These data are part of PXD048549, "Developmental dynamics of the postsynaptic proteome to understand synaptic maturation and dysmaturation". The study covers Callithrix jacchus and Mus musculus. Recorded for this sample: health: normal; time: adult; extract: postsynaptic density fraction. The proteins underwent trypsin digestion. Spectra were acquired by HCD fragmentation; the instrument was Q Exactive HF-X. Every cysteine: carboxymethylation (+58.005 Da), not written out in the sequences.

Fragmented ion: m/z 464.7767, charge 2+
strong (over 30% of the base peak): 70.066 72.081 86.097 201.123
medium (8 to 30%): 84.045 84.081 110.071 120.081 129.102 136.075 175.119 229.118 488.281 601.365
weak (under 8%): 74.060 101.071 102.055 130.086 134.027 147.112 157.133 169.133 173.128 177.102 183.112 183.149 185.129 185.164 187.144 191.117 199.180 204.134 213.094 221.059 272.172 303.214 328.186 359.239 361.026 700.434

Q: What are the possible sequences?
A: DLVIEALR
Confidence: 0.99

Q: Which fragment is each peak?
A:
175.119 y1
359.239 y3
488.281 y4
601.365 y5
700.434 y6
229.118 b2
328.186 b3
201.123 a2
157.133 int. AL-CO
185.129 int. AL
72.081 immonium V
84.045 immonium E-H2O
86.097 immonium L/I
102.055 immonium E

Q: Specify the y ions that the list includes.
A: y1, y3, y4, y5 and y6.

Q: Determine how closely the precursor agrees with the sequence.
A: By calculation the m/z is 464.7767, which means an error of -0.1 ppm.

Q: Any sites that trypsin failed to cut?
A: None present.

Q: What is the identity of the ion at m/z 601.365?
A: m/z: 601.365 | Ion: y5 | Description: the last 5 residues (IEALR), charge 1+